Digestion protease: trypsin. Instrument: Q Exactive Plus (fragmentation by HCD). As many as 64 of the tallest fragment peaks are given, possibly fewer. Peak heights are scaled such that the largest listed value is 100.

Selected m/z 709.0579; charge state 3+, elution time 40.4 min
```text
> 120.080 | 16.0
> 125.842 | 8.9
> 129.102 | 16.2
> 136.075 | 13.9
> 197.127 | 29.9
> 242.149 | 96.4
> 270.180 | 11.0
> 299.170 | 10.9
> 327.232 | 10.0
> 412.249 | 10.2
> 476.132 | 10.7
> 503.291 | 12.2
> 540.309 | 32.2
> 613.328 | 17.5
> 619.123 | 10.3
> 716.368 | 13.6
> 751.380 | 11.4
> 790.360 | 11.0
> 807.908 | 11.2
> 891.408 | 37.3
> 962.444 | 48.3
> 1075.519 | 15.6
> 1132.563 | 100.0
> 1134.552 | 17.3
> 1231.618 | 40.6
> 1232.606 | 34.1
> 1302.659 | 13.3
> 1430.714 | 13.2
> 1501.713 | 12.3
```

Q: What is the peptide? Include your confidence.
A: GALLGVLAGAAVGLATGDDAKER
Assignment confidence: 0.99

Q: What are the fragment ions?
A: 503.291: y4, 790.360: y7, 891.408: y8, 962.444: y9, 1075.519: y10, 1132.563: y11, 1231.618: y12, 1302.659: y13, 1430.714: y15, 751.380: y16²⁺, 807.908: y17²⁺, 242.149: b3, 412.249: b5, 270.180: int LGV, 299.170: int GAAV

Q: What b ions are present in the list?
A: b3 and b5.

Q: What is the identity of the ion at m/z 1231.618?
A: What appears at m/z 1231.618 is y12, namely the last 12 residues (VGLATGDDAKER), charge 1+.

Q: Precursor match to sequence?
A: The theoretical m/z is 709.0586, which gives an error of -0.9 ppm.